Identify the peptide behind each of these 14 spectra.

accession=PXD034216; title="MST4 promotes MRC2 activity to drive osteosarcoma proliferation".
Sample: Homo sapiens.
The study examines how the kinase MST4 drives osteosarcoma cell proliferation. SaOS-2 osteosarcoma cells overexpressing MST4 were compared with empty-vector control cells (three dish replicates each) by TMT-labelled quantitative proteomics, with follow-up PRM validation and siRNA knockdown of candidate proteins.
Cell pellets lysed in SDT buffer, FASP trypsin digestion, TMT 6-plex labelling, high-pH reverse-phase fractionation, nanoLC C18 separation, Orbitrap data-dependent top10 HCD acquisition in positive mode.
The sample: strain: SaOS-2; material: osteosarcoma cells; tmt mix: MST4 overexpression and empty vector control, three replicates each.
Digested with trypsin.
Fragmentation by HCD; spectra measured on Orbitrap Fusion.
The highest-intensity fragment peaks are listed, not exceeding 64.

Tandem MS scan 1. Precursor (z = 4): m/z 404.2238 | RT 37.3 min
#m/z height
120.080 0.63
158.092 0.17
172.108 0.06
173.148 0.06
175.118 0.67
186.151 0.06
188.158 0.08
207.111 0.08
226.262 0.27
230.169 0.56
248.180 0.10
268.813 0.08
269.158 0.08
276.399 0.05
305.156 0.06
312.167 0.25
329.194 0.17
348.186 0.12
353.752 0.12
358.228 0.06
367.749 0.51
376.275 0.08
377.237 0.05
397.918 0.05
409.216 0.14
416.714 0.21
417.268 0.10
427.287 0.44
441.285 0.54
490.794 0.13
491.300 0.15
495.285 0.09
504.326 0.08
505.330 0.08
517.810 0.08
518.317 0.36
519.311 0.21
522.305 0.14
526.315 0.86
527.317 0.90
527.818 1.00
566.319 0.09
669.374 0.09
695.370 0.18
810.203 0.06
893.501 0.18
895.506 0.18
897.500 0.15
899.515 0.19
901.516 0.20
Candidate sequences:
* [TMT6plex]-QHAEHIFLSFR (prob. 99%)
Precursor error: -1.0 ppm; Organism: Homo sapiens; Observed mass: 1612.866 Da
Annotated peaks: 120.080 [imm. F] | 158.092 [y1-NH3] | 175.118 [y1] | 230.169 [intact tag] | 305.156 [y2-NH3] | 348.186 [b4++] | 358.228 [b1] | 409.216 [y3] | 416.714 [b5++] | 495.285 [b2] | 522.305 [y4] | 566.319 [b3] | 669.374 [y5] | 695.370 [b4] | 901.516 [y7-H2O]

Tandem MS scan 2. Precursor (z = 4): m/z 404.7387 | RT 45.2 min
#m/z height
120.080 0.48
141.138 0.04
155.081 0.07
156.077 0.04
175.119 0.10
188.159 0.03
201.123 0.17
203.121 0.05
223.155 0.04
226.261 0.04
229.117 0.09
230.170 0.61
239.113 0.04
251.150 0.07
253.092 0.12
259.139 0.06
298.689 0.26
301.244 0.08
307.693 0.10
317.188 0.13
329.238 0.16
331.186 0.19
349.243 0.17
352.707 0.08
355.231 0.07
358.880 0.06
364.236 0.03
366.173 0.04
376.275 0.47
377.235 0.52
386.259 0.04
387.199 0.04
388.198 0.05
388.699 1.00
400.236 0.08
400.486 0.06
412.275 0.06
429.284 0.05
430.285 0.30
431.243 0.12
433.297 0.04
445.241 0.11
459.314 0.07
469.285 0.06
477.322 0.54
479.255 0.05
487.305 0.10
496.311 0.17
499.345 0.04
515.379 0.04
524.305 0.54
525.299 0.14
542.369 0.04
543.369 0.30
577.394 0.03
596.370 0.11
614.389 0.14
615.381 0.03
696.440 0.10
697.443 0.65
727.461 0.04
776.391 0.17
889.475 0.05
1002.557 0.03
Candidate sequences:
* [TMT6plex]-FFHDILHTK[TMT6plex] (prob. 99%)
Precursor error: -1.9 ppm; Organism: Homo sapiens; Observed mass: 1614.926 Da
Annotated peaks: 120.080 [imm. F] | 201.123 [internal DI-CO] | 223.155 [internal LH-CO] | 229.117 [internal DI] | 230.170 [intact tag] | 239.113 [internal HT] | 251.150 [internal LH] | 253.092 [internal HD] | 298.689 [y3-H2O++] | 307.693 [y3++] | 331.186 [b3++] | 349.243 [a1] | 355.231 [y4-H2O++] | 364.236 [y4++] | 366.173 [internal HDI] | 376.275 [y1] | 377.235 [b1] | 388.699 [b4++] | 400.236 [p-H2O++++] | 400.486 [p-NH3++++] | 445.241 [b5++] | 459.314 [y2-H2O] | 469.285 [y6-H2O++] | 477.322 [y2] | 496.311 [a2] | 524.305 [b2] | 596.370 [y3-H2O] | 727.461 [y4] | 776.391 [b4] | 889.475 [b5] | 1002.557 [b6]

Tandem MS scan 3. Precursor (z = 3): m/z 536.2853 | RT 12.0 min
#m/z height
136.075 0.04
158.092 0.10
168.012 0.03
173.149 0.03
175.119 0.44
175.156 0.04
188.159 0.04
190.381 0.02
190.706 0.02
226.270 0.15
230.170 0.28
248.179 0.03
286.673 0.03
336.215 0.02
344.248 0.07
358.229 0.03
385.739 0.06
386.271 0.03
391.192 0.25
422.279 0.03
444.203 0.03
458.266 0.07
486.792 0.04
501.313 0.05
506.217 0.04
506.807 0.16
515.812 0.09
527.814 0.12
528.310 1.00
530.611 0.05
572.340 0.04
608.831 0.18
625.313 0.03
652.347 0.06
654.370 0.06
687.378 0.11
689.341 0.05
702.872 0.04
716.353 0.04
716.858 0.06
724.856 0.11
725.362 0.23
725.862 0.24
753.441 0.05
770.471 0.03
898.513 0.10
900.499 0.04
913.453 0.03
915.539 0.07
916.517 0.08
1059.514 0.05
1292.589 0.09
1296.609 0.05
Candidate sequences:
* [TMT6plex]-QQK[TMT6plex]EEDSER (prob. 99%)
Precursor error: -1.5 ppm; Observed mass: 1605.834 Da
Annotated peaks: 158.092 [y1-NH3] | 175.119 [y1] | 230.170 [intact tag] | 358.229 [b1] | 391.192 [y3] | 422.279 [b3++] | 486.792 [b4++] | 506.217 [y4] | 530.611 [p-NH3+++] | 608.831 [b6++] | 625.313 [y8++] | 652.347 [b7++] | 716.858 [b8++]

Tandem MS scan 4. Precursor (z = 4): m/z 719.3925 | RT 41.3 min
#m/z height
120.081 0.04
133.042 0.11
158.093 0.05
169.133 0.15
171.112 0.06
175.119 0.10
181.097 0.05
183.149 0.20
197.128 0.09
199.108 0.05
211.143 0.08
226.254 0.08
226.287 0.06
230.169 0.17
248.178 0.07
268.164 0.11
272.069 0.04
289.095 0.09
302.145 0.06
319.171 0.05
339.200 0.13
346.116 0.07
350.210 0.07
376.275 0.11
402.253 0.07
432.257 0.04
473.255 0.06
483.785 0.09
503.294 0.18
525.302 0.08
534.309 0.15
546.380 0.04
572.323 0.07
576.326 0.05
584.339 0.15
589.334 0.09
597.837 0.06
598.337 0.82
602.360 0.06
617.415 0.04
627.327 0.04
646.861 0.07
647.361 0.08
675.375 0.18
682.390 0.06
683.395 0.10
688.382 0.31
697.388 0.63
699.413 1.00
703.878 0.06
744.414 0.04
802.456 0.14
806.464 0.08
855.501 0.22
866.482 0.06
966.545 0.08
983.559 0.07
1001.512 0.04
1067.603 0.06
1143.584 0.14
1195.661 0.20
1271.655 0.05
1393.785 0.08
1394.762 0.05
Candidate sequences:
* [TMT6plex]-K[TMT6plex]SEYTQPTPIQC[Carbamidomethyl]QGVPVALSGR (prob. 99%)
Precursor error: -2.3 ppm; Organism: Homo sapiens; Observed mass: 2873.541 Da
Annotated peaks: 133.042 [imm. C(cam)] | 158.093 [y1-NH3] | 169.133 [internal VP-CO] | 171.112 [internal VA] | 175.119 [y1] | 181.097 [internal PT-H2O] | 183.149 [internal PI-CO] | 197.128 [internal VP] | 199.108 [internal PT] | 211.143 [internal PI] | 230.169 [intact tag] | 268.164 [internal PVA] | 289.095 [internal QC[Carbamidomethyl]] | 302.145 [y3-NH3] | 319.171 [y3] | 339.200 [internal PIQ] | 346.116 [internal C[Carbamidomethyl]QG] | 350.210 [y7++] | 402.253 [b3++] | 432.257 [y4] | 483.785 [b4++] | 503.294 [y5] | 525.302 [b5-H2O++] | 534.309 [b5++] | 589.334 [b6-H2O++] | 598.337 [b6++] | 602.360 [y6] | 627.327 [y12-H2O++] | 646.861 [b7++] | 647.361 [b7++ isotope] | 682.390 [y7-NH3] | 688.382 [b8-H2O++] | 697.388 [b8++] | 699.413 [y7] | 802.456 [b10++] | 855.501 [y9] | 866.482 [b11++] | 983.559 [y10] | 1067.603 [b5] | 1143.584 [y11] | 1195.661 [b6] | 1271.655 [y12]

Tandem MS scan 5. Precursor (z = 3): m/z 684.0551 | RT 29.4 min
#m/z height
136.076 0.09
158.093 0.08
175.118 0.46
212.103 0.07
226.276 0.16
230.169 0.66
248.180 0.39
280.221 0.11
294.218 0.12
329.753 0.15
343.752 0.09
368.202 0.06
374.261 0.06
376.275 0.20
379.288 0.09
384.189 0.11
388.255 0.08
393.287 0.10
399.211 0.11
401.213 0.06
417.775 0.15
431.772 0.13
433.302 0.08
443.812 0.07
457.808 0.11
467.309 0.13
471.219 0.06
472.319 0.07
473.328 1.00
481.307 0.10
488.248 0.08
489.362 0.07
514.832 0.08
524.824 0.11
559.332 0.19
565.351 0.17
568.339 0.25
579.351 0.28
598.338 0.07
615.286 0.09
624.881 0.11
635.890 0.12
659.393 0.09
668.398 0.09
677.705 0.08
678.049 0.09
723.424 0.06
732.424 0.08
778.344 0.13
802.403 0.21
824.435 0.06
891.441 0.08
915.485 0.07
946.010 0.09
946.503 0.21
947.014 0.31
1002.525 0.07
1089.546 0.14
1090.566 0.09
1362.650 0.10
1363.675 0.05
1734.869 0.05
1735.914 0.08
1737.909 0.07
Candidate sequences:
* [TMT6plex]-K[TMT6plex]TSSVSSISQVSPER (prob. 99%)
Precursor error: -1.8 ppm; Organism: Homo sapiens; Observed mass: 2049.143 Da
Annotated peaks: 158.093 [y1-NH3] | 175.118 [y1] | 230.169 [intact tag] | 294.218 [b1++] | 384.189 [y3-NH3] | 388.255 [b3++] | 401.213 [y3] | 431.772 [b4++] | 471.219 [y4-NH3] | 481.307 [b5++] | 488.248 [y4] | 524.824 [b6++] | 559.332 [b7-H2O++] | 568.339 [b7++] | 624.881 [b8++] | 659.393 [b9-H2O++] | 668.398 [b9++] | 678.049 [p-H2O+++] | 723.424 [b10-H2O++] | 732.424 [b10++] | 802.403 [y7] | 915.485 [y8] | 1002.525 [y9] | 1089.546 [y10]

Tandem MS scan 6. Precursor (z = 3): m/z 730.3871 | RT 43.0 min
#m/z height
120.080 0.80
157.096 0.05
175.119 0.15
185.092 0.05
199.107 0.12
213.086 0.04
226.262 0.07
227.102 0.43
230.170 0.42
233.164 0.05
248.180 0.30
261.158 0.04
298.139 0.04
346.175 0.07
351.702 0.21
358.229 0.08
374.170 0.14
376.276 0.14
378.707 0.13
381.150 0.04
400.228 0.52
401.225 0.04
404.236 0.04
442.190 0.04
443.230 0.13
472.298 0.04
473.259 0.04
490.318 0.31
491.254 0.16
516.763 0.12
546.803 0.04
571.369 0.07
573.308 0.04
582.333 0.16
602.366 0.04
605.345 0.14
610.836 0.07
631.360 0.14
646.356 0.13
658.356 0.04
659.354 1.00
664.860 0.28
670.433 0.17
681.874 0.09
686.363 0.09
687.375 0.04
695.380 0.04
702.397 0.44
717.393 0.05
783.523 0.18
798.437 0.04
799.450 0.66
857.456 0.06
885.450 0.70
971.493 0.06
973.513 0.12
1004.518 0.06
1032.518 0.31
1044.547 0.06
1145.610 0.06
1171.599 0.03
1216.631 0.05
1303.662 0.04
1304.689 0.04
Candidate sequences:
* [TMT6plex]-SSSPAPEFLASSPPDNK[TMT6plex] (prob. 99%)
Precursor error: -1.0 ppm; Organism: Homo sapiens; Observed mass: 2188.139 Da
Annotated peaks: 120.080 [imm. F] | 157.096 [internal SP-CO] | 185.092 [internal SP] | 199.107 [internal PE-CO] | 213.086 [internal PD] | 227.102 [internal PE] | 230.170 [intact tag] | 233.164 [internal FL-CO] | 261.158 [internal FL] | 298.139 [internal APE] | 351.702 [y4++] | 374.170 [internal PEF] | 376.276 [y1] | 400.228 [y5++] | 404.236 [b2] | 473.259 [b3-H2O] | 490.318 [y2] | 605.345 [y3] | 631.360 [a5] | 659.354 [b5] | 702.397 [y4] | 799.450 [y5] | 857.456 [a7] | 885.450 [b7] | 973.513 [y7] | 1004.518 [a8] | 1032.518 [b8] | 1044.547 [y8] | 1145.610 [b9] | 1216.631 [b10] | 1303.662 [b11]

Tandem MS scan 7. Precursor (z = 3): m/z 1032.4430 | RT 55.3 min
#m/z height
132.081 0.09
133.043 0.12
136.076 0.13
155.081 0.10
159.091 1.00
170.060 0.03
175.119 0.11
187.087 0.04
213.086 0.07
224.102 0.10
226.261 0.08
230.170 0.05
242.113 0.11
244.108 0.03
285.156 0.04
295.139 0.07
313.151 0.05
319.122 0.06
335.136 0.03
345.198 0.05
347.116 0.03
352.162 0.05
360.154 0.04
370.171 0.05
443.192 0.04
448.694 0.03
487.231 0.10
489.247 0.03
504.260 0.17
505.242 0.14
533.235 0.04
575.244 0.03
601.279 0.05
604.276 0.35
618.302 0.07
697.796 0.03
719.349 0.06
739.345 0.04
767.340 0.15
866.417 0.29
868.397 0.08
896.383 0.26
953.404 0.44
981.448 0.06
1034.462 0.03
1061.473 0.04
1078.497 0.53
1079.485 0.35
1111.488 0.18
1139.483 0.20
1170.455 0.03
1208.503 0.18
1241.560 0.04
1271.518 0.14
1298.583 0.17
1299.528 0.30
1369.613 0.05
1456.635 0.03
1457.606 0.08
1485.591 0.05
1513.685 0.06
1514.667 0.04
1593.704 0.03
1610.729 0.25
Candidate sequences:
* [TMT6plex]-DGSDYEGWC[Carbamidomethyl]WPGSAGYPDFTNPTMR (prob. 99%)
Precursor error: +0.2 ppm; Organism: Homo sapiens; Observed mass: 3094.307 Da
Annotated peaks: 133.043 [imm. C(cam)] | 136.076 [imm. Y] | 155.081 [internal PG] | 159.091 [imm. W] | 175.119 [y1] | 213.086 [internal PD] | 224.102 [internal PGS-H2O] | 230.170 [intact tag] | 242.113 [internal PGS] | 244.108 [internal GW] | 295.139 [internal TNP-H2O] | 313.151 [internal TNP] | 319.122 [internal WC[Carbamidomethyl]-CO] | 345.198 [b1] | 347.116 [internal WC[Carbamidomethyl]] | 360.154 [internal PDF] | 370.171 [internal PGSAG] | 487.231 [y4-NH3] | 489.247 [b3] | 504.260 [y4] | 533.235 [internal PGSAGY] | 575.244 [internal PDFTN] | 601.279 [y5-NH3] | 604.276 [b4] | 618.302 [y5] | 719.349 [y6] | 739.345 [a5] | 767.340 [b5] | 866.417 [y7] | 896.383 [b6] | 953.404 [b7] | 981.448 [y8] | 1061.473 [y9-NH3] | 1078.497 [y9] | 1111.488 [a8] | 1139.483 [b8] | 1241.560 [y10] | 1298.583 [y11] | 1369.613 [y12] | 1457.606 [a10] | 1485.591 [b10] | 1513.685 [y14] | 1593.704 [y15-NH3] | 1610.729 [y15]

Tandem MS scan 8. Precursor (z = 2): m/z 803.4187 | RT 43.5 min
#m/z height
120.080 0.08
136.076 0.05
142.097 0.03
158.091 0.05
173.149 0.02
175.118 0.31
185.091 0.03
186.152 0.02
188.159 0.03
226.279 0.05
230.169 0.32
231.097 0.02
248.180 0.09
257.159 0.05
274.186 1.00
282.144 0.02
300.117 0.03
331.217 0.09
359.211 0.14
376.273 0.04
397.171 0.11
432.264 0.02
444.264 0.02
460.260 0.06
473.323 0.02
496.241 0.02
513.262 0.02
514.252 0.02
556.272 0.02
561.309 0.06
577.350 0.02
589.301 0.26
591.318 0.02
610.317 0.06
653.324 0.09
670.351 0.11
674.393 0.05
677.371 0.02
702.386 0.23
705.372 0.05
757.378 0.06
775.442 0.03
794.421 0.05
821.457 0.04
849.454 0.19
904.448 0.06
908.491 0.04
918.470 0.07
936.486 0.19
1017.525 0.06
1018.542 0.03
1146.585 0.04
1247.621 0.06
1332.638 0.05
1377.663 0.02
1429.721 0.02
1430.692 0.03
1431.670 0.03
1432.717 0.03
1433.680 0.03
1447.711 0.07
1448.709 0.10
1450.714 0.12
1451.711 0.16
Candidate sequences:
* [TMT6plex]-ETELFSPPSDVR (prob. 99%)
Precursor error: -1.3 ppm; Organism: Homo sapiens; Observed mass: 1604.823 Da
Annotated peaks: 120.080 [imm. F] | 158.091 [y1-NH3] | 175.118 [y1] | 185.091 [internal SP] | 230.169 [intact tag] | 231.097 [internal TE] | 257.159 [y2-NH3] | 274.186 [y2] | 282.144 [internal SPP] | 300.117 [internal PSD] | 331.217 [a1] | 359.211 [b1] | 397.171 [internal PPSD] | 432.264 [a2] | 460.260 [b2] | 496.241 [internal PPSDV] | 556.272 [y5-NH3] | 561.309 [a3] | 589.301 [b3] | 653.324 [y6-NH3] | 670.351 [y6] | 674.393 [a4] | 702.386 [b4] | 757.378 [y7] | 794.421 [p-H2O++] | 821.457 [a5] | 849.454 [b5] | 904.448 [y8] | 908.491 [a6] | 918.470 [b6-H2O] | 936.486 [b6] | 1017.525 [y9] | 1146.585 [y10] | 1247.621 [y11] | 1332.638 [b10]

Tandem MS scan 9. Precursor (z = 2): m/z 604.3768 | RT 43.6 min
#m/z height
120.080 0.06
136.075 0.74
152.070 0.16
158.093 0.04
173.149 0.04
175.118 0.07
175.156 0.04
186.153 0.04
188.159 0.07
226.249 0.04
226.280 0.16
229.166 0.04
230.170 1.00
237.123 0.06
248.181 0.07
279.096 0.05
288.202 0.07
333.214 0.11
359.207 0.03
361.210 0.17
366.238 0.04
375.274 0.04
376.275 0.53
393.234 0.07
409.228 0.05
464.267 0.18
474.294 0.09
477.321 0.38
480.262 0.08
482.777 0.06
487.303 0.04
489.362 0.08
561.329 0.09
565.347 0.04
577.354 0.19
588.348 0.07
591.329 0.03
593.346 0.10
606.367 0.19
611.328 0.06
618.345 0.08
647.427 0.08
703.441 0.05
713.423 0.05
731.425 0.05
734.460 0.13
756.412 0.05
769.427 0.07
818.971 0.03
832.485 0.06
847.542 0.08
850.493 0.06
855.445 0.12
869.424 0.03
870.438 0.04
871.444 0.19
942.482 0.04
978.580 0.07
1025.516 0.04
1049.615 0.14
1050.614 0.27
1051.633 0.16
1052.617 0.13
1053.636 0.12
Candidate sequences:
* [TMT6plex]-MLSGLTK[TMT6plex] (prob. 98%)
Precursor error: -1.8 ppm; Observed mass: 1206.739 Da
Annotated peaks: 230.170 [intact tag] | 333.214 [a1] | 361.210 [b1] | 376.275 [y1] | 474.294 [b2] | 477.321 [y2] | 561.329 [b3] | 618.345 [b4] | 647.427 [y4] | 713.423 [b5-H2O] | 731.425 [b5] | 734.460 [y5] | 832.485 [b6] | 847.542 [y6]

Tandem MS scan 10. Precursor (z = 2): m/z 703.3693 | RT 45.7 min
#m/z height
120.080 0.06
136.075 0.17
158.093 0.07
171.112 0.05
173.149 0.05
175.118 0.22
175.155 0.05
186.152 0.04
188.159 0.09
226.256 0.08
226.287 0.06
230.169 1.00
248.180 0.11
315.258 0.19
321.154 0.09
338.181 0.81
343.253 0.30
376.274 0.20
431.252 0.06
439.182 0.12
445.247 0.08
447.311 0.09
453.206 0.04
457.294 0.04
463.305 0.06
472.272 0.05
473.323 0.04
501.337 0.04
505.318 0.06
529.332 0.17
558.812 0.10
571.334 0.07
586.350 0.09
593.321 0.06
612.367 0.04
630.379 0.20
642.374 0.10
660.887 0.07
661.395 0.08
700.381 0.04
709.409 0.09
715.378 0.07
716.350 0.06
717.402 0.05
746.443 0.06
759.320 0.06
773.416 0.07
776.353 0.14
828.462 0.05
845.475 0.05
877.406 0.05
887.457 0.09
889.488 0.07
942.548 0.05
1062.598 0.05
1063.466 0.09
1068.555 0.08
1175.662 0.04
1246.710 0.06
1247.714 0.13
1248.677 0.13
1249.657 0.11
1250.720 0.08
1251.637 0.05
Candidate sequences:
* [TMT6plex]-LWTPPEDYR (prob. 99%)
Precursor error: -0.0 ppm; Organism: Homo sapiens; Observed mass: 1404.724 Da
Annotated peaks: 136.075 [imm. Y] | 158.093 [y1-NH3] | 175.118 [y1] | 230.169 [intact tag] | 315.258 [a1] | 321.154 [y2-NH3] | 338.181 [y2] | 343.253 [b1] | 439.182 [internal PPED] | 453.206 [y3] | 501.337 [a2] | 529.332 [b2] | 612.367 [b3-H2O] | 630.379 [b3] | 776.353 [y6] | 877.406 [y7] | 1068.555 [b7]

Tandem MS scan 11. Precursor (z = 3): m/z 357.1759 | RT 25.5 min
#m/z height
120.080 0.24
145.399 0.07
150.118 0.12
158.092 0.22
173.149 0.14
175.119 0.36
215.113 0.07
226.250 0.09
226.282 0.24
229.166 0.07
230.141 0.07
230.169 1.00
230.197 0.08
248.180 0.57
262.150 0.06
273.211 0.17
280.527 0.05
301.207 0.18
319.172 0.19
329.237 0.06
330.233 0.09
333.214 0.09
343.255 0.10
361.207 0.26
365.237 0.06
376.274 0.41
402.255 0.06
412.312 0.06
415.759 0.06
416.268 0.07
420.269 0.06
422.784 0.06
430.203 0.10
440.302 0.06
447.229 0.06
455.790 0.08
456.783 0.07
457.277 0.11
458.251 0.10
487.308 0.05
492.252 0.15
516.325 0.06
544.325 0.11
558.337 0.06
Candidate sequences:
* [TMT6plex]-MMMQSGR (prob. 98%)
Precursor error: -2.1 ppm; Observed mass: 1068.506 Da
Annotated peaks: 158.092 [y1-NH3] | 175.119 [y1] | 215.113 [y2-NH3] | 230.169 [intact tag] | 319.172 [y3] | 333.214 [a1] | 361.207 [b1] | 430.203 [y4-NH3] | 447.229 [y4] | 492.252 [b2]

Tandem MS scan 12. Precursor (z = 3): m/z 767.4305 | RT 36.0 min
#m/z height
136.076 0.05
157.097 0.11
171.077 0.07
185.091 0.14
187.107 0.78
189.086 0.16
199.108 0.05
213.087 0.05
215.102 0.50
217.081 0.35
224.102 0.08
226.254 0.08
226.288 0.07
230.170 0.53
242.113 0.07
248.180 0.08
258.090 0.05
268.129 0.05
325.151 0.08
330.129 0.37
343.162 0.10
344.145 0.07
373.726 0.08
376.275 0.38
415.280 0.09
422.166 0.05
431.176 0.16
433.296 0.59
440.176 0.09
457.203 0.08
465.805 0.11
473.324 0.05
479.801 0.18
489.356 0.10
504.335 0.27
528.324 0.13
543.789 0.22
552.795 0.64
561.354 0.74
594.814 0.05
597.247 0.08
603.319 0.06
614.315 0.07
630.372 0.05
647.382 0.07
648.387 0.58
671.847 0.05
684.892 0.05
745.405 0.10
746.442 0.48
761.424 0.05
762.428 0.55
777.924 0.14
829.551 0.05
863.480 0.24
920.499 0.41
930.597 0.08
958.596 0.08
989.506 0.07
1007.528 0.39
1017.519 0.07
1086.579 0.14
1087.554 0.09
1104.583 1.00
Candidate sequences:
* [TMT6plex]-IK[TMT6plex]EEPPSEADPC[Carbamidomethyl]IK[TMT6plex] (prob. 90%)
Precursor error: -0.2 ppm; Organism: Homo sapiens; Observed mass: 2299.270 Da
Annotated peaks: 230.170 [intact tag] | 373.726 [y4++] | 376.275 [y1] | 415.280 [b3++] | 479.801 [b4++] | 489.356 [y2] | 528.324 [b5++] | 614.315 [y9-H2O++] | 671.847 [y10++] | 684.892 [b8++] | 746.442 [y4] | 761.424 [p-H2O+++] | 777.924 [b10++] | 829.551 [b3] | 930.597 [a4] | 958.596 [b4]

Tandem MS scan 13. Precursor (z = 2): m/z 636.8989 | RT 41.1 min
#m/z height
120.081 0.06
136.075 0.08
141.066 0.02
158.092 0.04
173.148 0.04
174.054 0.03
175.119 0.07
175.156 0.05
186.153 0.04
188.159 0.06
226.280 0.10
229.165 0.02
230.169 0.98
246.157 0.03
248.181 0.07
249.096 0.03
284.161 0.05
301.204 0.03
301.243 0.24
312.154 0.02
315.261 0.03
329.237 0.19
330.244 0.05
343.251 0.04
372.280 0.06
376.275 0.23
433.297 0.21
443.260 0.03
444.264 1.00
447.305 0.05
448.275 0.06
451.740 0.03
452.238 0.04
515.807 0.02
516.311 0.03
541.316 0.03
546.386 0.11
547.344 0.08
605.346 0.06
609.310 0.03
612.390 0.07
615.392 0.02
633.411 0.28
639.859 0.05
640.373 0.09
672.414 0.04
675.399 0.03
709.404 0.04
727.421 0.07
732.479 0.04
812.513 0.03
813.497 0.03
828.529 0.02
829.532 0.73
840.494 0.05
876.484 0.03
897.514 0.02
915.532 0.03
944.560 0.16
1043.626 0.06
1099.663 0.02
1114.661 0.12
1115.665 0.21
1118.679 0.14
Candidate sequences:
* [TMT6plex]-VDPVSLGK[TMT6plex] (prob. 99%)
Precursor error: -1.8 ppm; Organism: Homo sapiens; Observed mass: 1271.783 Da
Annotated peaks: 230.169 [intact tag] | 284.161 [internal PVS] | 301.243 [a1] | 312.154 [internal DPV] | 329.237 [b1] | 376.275 [y1] | 433.297 [y2] | 444.264 [b2] | 541.316 [b3] | 546.386 [y3] | 615.392 [y4-H2O] | 633.411 [y4] | 709.404 [b5-H2O] | 727.421 [b5] | 732.479 [y5] | 812.513 [y6-NH3] | 829.532 [y6] | 840.494 [b6] | 897.514 [b7] | 944.560 [y7]

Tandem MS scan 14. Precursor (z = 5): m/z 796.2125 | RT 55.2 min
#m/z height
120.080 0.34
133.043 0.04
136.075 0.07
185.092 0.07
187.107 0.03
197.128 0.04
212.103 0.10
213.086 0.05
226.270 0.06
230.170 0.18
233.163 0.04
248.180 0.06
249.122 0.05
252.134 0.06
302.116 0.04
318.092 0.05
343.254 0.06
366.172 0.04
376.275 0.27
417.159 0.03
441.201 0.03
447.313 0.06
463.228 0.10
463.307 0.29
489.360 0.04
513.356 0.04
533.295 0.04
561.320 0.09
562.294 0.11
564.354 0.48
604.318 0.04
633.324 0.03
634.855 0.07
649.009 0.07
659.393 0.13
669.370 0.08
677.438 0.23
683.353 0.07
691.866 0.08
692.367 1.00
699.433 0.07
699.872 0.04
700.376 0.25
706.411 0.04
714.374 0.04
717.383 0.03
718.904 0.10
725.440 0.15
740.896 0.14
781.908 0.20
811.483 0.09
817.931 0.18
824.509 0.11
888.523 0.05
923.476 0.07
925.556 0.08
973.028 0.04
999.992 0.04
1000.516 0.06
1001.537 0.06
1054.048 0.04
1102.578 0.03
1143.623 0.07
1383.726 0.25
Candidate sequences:
* [TMT6plex]-K[TMT6plex]FGNSEFDPPGPNVATTTVSDDVSMTFITSK[TMT6plex] (prob. 90%)
Precursor error: -3.1 ppm; Organism: Homo sapiens; Observed mass: 3976.026 Da
Annotated peaks: 120.080 [imm. F] | 185.092 [internal DP-CO] | 187.107 [internal VS] | 212.103 [internal PN] | 213.086 [internal DP] | 230.170 [intact tag] | 249.122 [internal TF] | 252.134 [internal PPG] | 318.092 [internal SDD] | 376.275 [y1] | 417.159 [internal VSDD] | 463.228 [internal PPGPN] | 463.307 [y2] | 561.320 [b6++] | 562.294 [internal PPGPNV] | 564.354 [y3] | 634.855 [b7++] | 677.438 [y4] | 692.367 [b8++] | 740.896 [b9++] | 817.931 [b11++] | 824.509 [y5] | 923.476 [b13++] | 925.556 [y6] | 1143.623 [y8] | 1383.726 [b8]